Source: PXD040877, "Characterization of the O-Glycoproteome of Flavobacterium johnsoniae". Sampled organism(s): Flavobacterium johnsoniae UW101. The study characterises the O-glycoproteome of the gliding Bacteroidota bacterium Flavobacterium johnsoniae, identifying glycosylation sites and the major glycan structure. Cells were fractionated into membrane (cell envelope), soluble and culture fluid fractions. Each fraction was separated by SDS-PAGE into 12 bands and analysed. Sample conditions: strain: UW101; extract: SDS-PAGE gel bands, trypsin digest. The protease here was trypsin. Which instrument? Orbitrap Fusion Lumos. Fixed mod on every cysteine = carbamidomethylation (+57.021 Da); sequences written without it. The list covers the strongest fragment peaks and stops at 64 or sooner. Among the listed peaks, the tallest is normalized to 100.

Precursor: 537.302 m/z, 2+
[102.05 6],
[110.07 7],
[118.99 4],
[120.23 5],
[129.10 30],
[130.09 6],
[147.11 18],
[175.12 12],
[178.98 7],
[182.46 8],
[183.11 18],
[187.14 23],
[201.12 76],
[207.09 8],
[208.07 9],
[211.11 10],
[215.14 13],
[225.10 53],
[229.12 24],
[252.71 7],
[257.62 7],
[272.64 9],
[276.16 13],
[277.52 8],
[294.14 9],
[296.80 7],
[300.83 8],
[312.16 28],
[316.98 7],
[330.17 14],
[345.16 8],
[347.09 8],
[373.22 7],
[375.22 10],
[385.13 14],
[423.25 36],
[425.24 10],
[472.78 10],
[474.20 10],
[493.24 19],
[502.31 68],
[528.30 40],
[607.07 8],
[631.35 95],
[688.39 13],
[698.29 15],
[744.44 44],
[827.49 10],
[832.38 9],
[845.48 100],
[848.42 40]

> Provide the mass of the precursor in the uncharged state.
The m/z less the proton mass (1.00728), all multiplied by 2, is 1072.589 Da.

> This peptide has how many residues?
Residue count: 9.

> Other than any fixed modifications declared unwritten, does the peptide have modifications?
Nope.

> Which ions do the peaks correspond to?
175.12 y1 +R
502.31 y4 +AQK
631.35 y5 +E
744.44 y6 +L
845.48 y7 +T
423.25 y7++
472.78 y8++ +V
229.12 b2 +EV
330.17 b3 +T
211.11 b2-H2O
312.16 b3-H2O
425.24 b4-H2O
102.05 a1
201.12 a2
528.30 precursor-H2O++
187.14 internal TL-CO
215.14 internal TL

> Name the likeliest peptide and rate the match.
{"EVTLEAQKR": 0.99}
Likely interfering peptide: SHCIAEVEK (2+), giving y1 147.11, b2 225.10, y2 276.16, y3 375.22, b3 385.13, y6 688.39, b6 698.29, y7 848.42